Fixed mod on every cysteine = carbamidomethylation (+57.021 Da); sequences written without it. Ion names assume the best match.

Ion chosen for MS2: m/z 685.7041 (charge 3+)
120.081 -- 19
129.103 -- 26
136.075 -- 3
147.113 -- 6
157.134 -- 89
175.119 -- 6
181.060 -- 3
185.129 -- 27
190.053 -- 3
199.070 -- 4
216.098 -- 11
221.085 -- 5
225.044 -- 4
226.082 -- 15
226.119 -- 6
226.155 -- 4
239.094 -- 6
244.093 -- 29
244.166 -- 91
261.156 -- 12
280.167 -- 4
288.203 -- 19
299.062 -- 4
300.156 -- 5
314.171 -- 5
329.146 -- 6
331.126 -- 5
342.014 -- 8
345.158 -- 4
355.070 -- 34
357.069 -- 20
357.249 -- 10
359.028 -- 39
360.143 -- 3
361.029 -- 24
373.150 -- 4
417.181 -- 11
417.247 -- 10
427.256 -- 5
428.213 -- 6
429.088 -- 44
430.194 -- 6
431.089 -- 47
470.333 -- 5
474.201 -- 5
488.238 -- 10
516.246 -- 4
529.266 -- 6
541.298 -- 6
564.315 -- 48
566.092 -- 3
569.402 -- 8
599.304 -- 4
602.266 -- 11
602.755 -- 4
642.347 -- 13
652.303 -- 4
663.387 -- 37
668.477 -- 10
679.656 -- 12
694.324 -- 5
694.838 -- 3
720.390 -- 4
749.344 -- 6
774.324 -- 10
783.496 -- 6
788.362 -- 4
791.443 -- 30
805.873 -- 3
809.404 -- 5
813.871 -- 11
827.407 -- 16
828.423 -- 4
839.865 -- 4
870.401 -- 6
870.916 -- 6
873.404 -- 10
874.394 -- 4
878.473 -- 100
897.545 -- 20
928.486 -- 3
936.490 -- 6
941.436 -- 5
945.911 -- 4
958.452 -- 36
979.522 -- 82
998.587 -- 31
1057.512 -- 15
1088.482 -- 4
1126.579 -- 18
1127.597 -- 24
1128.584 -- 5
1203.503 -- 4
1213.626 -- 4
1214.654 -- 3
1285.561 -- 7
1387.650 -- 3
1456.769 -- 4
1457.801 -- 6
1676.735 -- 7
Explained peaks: y1 = 147.113, y2 = 244.166, y3 = 357.249, y4 = 470.333, y5 = 569.402, y6 = 668.477, y7 = 783.496, y8 = 897.545, y9 = 998.587, y13 = 1456.769, y16^2 = 878.473, b2 = 185.129, b3 = 300.156, b8 = 827.407, b9 = 958.452, b10 = 1057.512, b10^2 = 529.266, b13 = 1387.650, b13^2 = 694.324, y1-H2O = 129.103, y2-H2O = 226.155, y13-NH3^2 = 720.390, b8-H2O = 809.404, b9-NH3 = 941.436, a2 = 157.134, int. DVV = 314.171, int. NDV = 329.146, int. TND = 331.126, int. PMM = 360.143, int. DVVL = 427.256, int. NDVV = 428.213, int. VTND = 430.194, int. KPMM = 488.238
Top candidate: AIDGNKPMMVTNDVVLIPK (firm)
Chemical formula: C90H155N23O27S2; Precursor error: +0.0 ppm; Bond coverage: 14 of 18; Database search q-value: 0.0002; Species: Trichoplusia ni

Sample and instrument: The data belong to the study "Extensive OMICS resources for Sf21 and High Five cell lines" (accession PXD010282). Species in the dataset: Spodoptera frugiperda and Trichoplusia ni. Sample conditions: strain: High Five; material: cells; extract: tryptic peptides, high pH reversed-phase prefractionated; method: MaxQuant Andromeda peak list, HCD FTMS. Digestion of the proteins employed trypsin. The peak lists were processed by MaxQuant, which moves fragments of known charge to their 1+ m/z.